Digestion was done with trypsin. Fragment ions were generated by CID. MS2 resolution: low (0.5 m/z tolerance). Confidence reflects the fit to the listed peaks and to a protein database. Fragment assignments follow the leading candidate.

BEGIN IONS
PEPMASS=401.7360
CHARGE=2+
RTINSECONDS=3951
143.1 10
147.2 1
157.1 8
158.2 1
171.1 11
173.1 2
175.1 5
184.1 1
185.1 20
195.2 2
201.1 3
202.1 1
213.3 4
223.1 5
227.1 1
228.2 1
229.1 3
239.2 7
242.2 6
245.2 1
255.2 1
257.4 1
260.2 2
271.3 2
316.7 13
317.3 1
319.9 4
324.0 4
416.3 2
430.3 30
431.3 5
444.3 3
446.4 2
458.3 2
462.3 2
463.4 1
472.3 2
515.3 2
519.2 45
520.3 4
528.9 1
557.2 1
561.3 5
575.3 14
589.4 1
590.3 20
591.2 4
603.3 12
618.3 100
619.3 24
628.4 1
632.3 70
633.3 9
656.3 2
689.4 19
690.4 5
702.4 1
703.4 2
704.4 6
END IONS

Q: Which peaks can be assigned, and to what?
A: 175.1 -> y_1 +R, 430.3 -> y_4 +AAL, 561.3 -> y_5 +M, 618.3 -> y_6 +G, 689.4 -> y_7 +A, 185.1 -> b_2 +IA, 242.2 -> b_3 +G, 444.3 -> b_5 +MA, 515.3 -> b_6 +A, 416.3 -> a_5, 157.1 -> a_2 or y_1-H2O, 431.3 -> y_4 isotope, 619.3 -> y_6 isotope, 690.4 -> y_7 isotope

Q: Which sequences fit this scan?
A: IAGMAALR (confidence 90%)

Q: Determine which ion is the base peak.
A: m/z 618.3 is assigned as y_6, that is, the last 6 residues (GMAALR), charge 1+.

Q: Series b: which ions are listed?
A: b2, b3, b5 and b6.

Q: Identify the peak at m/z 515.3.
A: m/z 515.3: b_6, the first 6 residues (IAGMAA), charge 1+.

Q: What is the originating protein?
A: Elongation factor G 2 (fusA2, Q6MP77, Bdellovibrio bacteriovorus), residues 586 to 593.